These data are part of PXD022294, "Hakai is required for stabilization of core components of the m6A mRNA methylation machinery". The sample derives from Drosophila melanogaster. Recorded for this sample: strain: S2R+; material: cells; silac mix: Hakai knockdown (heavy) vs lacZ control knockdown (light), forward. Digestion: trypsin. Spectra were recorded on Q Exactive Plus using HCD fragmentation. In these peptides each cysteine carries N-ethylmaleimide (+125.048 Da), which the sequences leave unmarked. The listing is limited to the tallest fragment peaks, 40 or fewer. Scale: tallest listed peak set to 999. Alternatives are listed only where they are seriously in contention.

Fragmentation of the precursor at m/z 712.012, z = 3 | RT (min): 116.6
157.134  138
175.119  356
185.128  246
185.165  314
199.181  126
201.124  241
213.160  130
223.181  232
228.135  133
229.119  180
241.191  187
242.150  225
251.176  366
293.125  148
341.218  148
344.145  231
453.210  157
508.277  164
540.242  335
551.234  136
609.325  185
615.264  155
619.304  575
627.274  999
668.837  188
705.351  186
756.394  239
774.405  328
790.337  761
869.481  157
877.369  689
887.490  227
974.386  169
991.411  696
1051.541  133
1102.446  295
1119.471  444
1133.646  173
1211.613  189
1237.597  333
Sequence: [+42.0106]-LLKDDFLQQNSYSSYDR
Match probability: 80%
Not ruled out: none of these (prob. 20%)
Neutral mass: 2133.014 Da
Explained peaks: y1+ 175.119 | a2+ 241.191 | internal-LQ 242.150 | b2-H2O+ 251.176 | y3+ 453.210 | b8++ 508.277 | y4+ 540.242 | y9-H2O++ 551.234 | b5-H2O+ 609.325 | y10-H2O++ 615.264 | y5+ 627.274 | b6-H2O+ 756.394 | b6+ 774.405 | y6+ 790.337 | b7-H2O+ 869.481 | y7+ 877.369 | b7+ 887.490 | y8-NH3+ 974.386 | y8+ 991.411 | y9-NH3+ 1102.446 | y9+ 1119.471